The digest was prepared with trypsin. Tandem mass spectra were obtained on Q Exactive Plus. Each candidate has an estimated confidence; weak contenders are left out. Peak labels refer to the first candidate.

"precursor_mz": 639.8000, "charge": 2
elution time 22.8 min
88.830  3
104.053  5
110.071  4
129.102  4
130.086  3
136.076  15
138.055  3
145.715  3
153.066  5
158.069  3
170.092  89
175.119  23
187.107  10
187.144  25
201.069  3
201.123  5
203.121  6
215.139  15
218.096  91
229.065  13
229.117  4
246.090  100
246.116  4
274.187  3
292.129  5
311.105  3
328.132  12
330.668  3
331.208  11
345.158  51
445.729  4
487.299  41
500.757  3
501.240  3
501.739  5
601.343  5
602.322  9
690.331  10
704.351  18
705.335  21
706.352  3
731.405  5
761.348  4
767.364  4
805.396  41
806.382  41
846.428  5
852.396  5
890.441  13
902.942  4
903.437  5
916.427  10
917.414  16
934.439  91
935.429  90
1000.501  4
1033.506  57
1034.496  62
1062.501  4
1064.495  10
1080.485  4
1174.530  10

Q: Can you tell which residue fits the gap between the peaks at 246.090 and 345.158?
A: The interval measures 99.068 and matches valine (V), residue mass 99.068.

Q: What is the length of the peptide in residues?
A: The peptide is 12 residues long.

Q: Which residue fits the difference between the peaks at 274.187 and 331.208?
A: Peak-to-peak difference 57.021; matches glycine (G), residue mass 57.021.

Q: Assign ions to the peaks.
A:
- imm M, 104.053
- y1, 175.119
- internal-VE-CO, 201.123
- a2, 218.096
- b2-NH3, 229.065
- internal-VE, 229.117
- b2, 246.090
- y2, 274.187
- b3-NH3, 328.132
- y3, 331.208
- b3, 345.158
- y5, 487.299
- y6, 601.343
- y7, 704.351
- y8, 805.396
- y9-H2O, 916.427
- y9-NH3, 917.414
- y9, 934.439
- y10, 1033.506

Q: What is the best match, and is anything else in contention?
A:
  NMVETCNGVGVR, probability 99%

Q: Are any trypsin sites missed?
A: None were missed.